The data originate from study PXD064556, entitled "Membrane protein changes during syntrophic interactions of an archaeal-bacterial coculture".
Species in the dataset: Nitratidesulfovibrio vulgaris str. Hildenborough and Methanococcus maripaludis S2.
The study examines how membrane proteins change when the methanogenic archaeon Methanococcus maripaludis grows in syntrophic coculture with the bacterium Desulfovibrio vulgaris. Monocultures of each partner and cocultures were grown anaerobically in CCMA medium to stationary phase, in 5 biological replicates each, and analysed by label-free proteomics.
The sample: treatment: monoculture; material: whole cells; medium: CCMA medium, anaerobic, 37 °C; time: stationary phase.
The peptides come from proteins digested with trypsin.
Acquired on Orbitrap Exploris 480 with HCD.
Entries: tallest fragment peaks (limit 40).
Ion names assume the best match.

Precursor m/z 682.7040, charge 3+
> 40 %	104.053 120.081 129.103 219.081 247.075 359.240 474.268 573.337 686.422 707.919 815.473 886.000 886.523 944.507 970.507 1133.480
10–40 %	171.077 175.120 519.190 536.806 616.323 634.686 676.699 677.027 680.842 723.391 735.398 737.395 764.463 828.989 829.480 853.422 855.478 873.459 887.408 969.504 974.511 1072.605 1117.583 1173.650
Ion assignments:
mz,ion
104.053,Imm-M
175.120,y1
359.240,y3
474.268,y4
519.190,b5
536.806,y9++
573.337,y5
616.323,b11++
634.686,y16+++
676.699,precursor-H2O+++
677.027,precursor-NH3+++
680.842,b12++
686.422,y6
707.919,y12++
737.395,b13++
764.463,y13++
815.473,y7
828.989,y14++
873.459,b8
886.000,y15++
944.507,y8
974.511,b9
1072.605,y9
1173.650,y10
Interpretation: SGMNELKITKEEIVDALR
Est. probability: 99%
Competing matches: none close
Modifications: none | Molecular formula: C87H152N24O30S | Intensity explained: 61% | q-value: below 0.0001 | From protein: Carboxymuconolactone decarboxylase-like domain-containing protein (MMP1156, Q6LY37) | Protein's organism: Methanococcus maripaludis | Measured neutral mass: 2045.090 Da